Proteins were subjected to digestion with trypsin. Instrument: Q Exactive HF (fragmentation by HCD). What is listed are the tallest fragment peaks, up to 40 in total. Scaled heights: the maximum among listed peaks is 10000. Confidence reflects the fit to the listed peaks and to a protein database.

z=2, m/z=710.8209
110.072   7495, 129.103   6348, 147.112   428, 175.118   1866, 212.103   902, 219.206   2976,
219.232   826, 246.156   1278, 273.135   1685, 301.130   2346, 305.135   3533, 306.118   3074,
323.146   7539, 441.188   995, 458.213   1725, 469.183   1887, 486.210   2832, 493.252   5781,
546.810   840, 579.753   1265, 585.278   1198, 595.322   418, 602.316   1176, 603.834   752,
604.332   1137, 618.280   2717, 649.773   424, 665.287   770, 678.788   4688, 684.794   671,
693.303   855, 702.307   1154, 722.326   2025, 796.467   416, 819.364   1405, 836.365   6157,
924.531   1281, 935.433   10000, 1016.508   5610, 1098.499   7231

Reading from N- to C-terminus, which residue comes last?
Arginine, symbol R.

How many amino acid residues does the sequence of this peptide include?
A total of 13 residues.

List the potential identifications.
ANHYVNGGDFGNR, probability 99%

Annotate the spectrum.
110.072 (immonium H) | 175.118 (y1) | 273.135 (internal-HY-28) | 301.130 (internal-HY) | 305.135 (b3-18) | 306.118 (b3-17) | 323.146 (b3) | 458.213 (a4) | 469.183 (b4-17) | 486.210 (b4) | 493.252 (y4) | 585.278 (b5) | 618.280 (y11^2) | 702.307 (precursor-17^2) | 722.326 (y7) | 836.365 (y8) | 935.433 (y9) | 1098.499 (y10)

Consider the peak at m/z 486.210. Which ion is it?
m/z: 486.210 | Ion: b4 | Description: the first 4 residues (ANHY), charge 1+

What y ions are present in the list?
y1, y4, y7, y8, y9, y10 and y11.